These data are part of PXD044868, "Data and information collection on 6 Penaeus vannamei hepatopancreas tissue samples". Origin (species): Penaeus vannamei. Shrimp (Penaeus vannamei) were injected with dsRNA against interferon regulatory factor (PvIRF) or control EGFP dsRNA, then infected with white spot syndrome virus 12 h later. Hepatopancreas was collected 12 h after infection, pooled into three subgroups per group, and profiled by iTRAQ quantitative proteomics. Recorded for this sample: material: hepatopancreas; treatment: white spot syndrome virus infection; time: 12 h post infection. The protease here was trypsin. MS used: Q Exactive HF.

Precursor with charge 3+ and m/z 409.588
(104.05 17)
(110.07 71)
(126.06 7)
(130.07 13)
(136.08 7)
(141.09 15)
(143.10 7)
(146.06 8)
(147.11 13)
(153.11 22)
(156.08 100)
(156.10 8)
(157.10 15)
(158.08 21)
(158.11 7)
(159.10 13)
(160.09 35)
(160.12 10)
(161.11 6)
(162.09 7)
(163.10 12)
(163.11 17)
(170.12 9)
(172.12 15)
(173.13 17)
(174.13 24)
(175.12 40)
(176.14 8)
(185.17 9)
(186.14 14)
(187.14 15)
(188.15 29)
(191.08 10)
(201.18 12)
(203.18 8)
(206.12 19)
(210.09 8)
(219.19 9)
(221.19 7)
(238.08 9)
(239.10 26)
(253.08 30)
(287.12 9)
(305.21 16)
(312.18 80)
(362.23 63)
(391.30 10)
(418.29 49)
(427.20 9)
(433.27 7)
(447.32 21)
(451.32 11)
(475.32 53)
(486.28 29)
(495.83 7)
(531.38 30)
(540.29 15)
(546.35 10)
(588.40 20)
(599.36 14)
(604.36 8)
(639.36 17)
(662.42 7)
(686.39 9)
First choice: (itraq8)-GILVIDHR (firm, 99%)
Theoretical neutral mass: 1225.7450 Da; Share of listed intensity explained: 32%; Bonds covered: 7 of 7; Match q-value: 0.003; Taxon: Penaeus vannamei; Measured neutral mass: 1225.742 Da; Peptide ends: one end was not made by the enzyme; Order taken from the database: none
Peak assignments: 312.18: y2, 110.07: imm H, 362.23: b1, 475.32: b2, 175.12: y1, 447.32: a2, 588.40: b3, 639.36: y5, 540.29: y4, 427.20: y3, 433.27: y7++